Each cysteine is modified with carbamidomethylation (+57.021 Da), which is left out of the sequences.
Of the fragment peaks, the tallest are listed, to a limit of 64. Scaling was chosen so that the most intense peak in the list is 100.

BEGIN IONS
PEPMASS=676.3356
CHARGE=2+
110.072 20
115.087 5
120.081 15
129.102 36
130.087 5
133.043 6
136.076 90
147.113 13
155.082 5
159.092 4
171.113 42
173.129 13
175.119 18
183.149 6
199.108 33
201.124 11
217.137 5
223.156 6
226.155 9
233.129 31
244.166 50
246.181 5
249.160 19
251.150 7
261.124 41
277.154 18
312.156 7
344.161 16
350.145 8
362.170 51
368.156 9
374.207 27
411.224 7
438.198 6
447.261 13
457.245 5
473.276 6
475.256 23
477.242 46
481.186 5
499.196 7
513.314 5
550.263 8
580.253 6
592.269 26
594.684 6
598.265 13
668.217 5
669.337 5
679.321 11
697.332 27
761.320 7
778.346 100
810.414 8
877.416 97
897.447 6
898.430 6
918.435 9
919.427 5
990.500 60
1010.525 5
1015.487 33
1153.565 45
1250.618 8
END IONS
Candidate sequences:
  TPYLVWDNSTR (99%)
PTMs: none
Mass error: -0.1 ppm
Intensity explained: 66%
Measured neutral mass: 1350.657 Da
Stretches of unproven order: N8-T10
Explained peaks: 136.076 (imm Y), 159.092 (imm W), 171.113 (a2), 175.119 (y1), 199.108 (b2), 233.129 (PY-CO internal), 249.160 (YL-CO internal), 261.124 (PY internal), 277.154 (YL internal), 344.161 (b3-H2O), 362.170 (b3), 374.207 (PYL internal), 447.261 (a4), 457.245 (b4-H2O), 473.276 (PYLV internal), 475.256 (b4), 477.242 (y4), 592.269 (y5), 761.320 (y6-NH3), 778.346 (y6), 877.416 (y7), 990.500 (y8), 1153.565 (y9), 1250.618 (y10)

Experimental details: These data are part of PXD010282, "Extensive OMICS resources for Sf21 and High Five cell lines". Species listed for the study: Spodoptera frugiperda and Trichoplusia ni. Sample conditions: strain: Sf21; material: cells; extract: tryptic peptides, high pH reversed-phase prefractionated; method: MaxQuant Andromeda peak list, HCD FTMS. Digested with trypsin. Fragment peaks have been charge-reduced to 1+ wherever their charge could be determined.